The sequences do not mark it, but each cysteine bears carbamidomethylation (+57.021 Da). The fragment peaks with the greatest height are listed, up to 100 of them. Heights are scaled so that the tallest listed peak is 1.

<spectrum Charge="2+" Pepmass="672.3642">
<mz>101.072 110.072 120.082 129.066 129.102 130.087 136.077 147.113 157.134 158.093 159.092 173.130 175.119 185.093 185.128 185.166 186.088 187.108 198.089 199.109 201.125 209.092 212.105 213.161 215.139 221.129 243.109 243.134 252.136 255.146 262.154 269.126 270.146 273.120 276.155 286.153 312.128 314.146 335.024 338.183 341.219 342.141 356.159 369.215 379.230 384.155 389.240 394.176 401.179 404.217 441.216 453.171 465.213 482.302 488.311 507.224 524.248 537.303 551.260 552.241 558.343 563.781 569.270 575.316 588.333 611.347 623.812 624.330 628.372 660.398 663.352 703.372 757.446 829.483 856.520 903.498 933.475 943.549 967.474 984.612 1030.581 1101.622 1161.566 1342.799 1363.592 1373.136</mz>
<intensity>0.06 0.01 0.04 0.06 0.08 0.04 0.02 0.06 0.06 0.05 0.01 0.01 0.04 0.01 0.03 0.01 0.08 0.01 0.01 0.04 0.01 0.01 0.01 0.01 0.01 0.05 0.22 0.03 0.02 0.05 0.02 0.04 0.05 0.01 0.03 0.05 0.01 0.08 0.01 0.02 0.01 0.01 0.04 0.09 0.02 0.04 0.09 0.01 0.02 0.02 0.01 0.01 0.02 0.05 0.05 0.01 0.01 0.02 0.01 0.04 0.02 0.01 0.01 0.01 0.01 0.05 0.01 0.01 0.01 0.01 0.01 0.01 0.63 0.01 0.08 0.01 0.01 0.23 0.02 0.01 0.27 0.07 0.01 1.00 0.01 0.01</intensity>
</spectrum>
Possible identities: {"GANASSVPTAVLEK": 0.99}
PTMs: none | Precursor mass error: +3.4 ppm | Bond coverage: 11 of 13 | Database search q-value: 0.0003 | Protein's organism: Sordaria macrospora | Residues the ladder does not order: G1-A2, T9-A10
Peak labels: 757.446 -> y7, 1030.581 -> y10, 943.549 -> y9, 243.109 -> b3, 389.240 -> y3, 369.215 -> int VPTA, 129.102 -> y1-H2O, 856.520 -> y8, 186.088 -> int AN, 314.146 -> b4, 1101.622 -> y11, 101.072 -> a2, 147.113 -> y1, 129.066 -> b2, 488.311 -> y4, 158.093 -> int AN-CO, 482.302 -> int PTAVL, 270.146 -> int PTA, 286.153 -> a4, 199.109 -> int PT, 384.155 -> b5-NH3, 130.087 -> y1-NH3, 276.155 -> y2, 243.134 -> int LE, 401.179 -> b5, 379.230 -> y7^2+, 252.136 -> int PTA-H2O, 273.120 -> int NAS, 663.352 -> precursor-H2O^2+, 569.270 -> b7-H2O, 660.398 -> y6, 213.161 -> int VL, 185.166 -> int VL-CO, 187.108 -> int SV, 215.139 -> int LE-CO

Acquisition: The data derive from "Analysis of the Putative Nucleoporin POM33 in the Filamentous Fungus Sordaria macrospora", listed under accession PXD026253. Sample origin: Sordaria macrospora. Sample conditions: material: mycelium; medium: biomalt maize medium (BMM), liquid; time: 3 days growth; extract: anti-TagRFP-T pulldown, in-gel tryptic digest. The sample was digested using trypsin. Source instrument: Q Exactive HF. Note that fragments of known charge are reported as if singly charged.